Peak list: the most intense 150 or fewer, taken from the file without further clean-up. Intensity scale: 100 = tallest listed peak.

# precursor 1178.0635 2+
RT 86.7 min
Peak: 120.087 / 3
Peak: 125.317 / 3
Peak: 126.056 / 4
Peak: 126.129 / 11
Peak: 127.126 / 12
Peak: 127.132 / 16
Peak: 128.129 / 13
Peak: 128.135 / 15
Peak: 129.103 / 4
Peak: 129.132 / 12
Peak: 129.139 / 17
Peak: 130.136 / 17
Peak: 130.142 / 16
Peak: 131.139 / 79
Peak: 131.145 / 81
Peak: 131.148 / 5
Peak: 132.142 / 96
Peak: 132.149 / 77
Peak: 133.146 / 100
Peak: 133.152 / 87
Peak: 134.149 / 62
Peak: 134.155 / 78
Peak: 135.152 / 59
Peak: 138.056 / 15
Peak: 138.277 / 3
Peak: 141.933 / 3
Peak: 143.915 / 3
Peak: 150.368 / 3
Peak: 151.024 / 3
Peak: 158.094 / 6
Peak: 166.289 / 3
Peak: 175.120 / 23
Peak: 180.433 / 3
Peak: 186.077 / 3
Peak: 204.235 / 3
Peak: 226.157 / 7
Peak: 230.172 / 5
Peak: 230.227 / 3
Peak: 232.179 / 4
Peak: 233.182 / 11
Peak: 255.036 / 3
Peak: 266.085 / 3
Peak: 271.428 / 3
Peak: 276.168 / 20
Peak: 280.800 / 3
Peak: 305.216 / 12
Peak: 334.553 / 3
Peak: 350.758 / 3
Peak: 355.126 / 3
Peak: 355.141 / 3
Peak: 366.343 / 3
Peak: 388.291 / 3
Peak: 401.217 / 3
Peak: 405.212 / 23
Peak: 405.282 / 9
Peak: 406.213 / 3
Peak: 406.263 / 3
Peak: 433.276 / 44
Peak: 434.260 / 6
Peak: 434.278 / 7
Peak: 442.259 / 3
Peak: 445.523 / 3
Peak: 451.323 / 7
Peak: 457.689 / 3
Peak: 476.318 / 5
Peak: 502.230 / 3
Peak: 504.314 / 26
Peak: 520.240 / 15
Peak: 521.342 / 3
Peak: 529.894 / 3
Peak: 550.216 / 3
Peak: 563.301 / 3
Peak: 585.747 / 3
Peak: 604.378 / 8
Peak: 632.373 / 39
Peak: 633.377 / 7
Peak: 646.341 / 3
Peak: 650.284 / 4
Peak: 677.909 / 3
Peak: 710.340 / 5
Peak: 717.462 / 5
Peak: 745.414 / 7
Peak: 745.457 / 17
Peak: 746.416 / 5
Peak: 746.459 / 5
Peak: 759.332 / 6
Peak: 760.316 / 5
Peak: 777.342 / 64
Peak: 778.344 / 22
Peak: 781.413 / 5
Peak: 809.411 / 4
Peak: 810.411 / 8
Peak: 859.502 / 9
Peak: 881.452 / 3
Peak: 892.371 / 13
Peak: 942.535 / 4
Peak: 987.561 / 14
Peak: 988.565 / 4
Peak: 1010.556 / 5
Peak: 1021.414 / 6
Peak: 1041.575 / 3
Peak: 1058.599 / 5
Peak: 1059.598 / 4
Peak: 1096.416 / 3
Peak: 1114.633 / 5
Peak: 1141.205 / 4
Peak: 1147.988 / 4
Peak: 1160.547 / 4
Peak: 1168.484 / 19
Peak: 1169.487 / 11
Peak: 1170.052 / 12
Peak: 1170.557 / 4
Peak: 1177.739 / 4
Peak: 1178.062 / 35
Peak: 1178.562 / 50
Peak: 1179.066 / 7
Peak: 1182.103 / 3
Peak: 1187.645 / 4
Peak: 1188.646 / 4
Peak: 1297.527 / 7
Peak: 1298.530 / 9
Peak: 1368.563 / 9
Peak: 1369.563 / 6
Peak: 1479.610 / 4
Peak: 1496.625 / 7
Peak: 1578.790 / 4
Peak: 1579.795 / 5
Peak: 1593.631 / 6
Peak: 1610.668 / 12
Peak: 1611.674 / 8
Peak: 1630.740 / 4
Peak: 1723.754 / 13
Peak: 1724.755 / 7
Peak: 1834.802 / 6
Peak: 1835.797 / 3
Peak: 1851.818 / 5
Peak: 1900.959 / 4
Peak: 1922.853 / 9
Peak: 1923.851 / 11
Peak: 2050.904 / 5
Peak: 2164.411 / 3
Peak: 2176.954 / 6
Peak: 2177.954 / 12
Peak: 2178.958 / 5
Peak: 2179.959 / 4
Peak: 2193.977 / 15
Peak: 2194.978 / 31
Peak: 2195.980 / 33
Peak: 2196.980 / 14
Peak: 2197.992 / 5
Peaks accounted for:
mz,ion
175.120,y1+
276.168,y2+
405.212,y3+
520.240,y4+
777.342,y6+
892.371,y7+
1021.414,y8+
1168.484,y9+
1297.527,y10+
1368.563,y11+
1496.625,y12+
1610.668,y13+
1723.754,y14+
1851.818,y15+
1922.853,y16+
433.276,b1+
504.314,b2+
632.373,b3+
745.457,b4+
859.502,b5+
987.561,b6+
1058.599,b7+
1187.645,b8+
1578.790,b11+
158.094,y1-NH3+
502.230,y4-H2O+
759.332,y6-H2O+
760.316,y6-NH3+
1479.610,y12-NH3+
1593.631,y13-NH3+
1041.575,b7-NH3+
405.282,a1+
476.318,a2+
604.378,a3+
717.462,a4+
1178.062,precursor++
305.216,cleaved tag
126.129,reporter ion
127.126,reporter ion
127.132,reporter ion
128.129,reporter ion
128.135,reporter ion
129.132,reporter ion
129.139,reporter ion
130.136,reporter ion
130.142,reporter ion
131.139,reporter ion
131.145,reporter ion
131.148,reporter ion
132.142,reporter ion
132.149,reporter ion
133.146,reporter ion
133.152,reporter ion
134.149,reporter ion
134.155,reporter ion
135.152,reporter ion
406.213,y3+ M+1
434.278,b1+ M+1
633.377,b3+ M+1
746.459,b4+ M+1
778.344,y6+ M+1
988.565,b6+ M+1
1059.598,b7+ M+1
1169.487,y9+ M+1
1178.562,precursor++ M+1
1179.066,precursor++ M+2
1188.646,b8+ M+1
1298.530,y10+ M+1
1369.563,y11+ M+1
1579.795,b11+ M+1
1611.674,y13+ M+1
1724.755,y14+ M+1
1923.851,y16+ M+1
Interpretation: (tmtpro)-QAQLNQAEFEDQEDETR (secure, 99%)
Mass error: +7.5 ppm
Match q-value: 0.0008
Protein match: MKIAA0187 protein (Bms1, Q6ZQH0)
Organism: Mus musculus
Neutral mass: 2354.112 Da
Order taken from the database: Q12-E13

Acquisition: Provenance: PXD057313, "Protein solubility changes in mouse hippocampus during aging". Sample organism: Mus musculus. Experimental condition: run type: fraction series; material: hippocampus; fraction: 11. Digestion: trypsin. The fragmentation method was HCD, and the measurements were made on Orbitrap Exploris 480.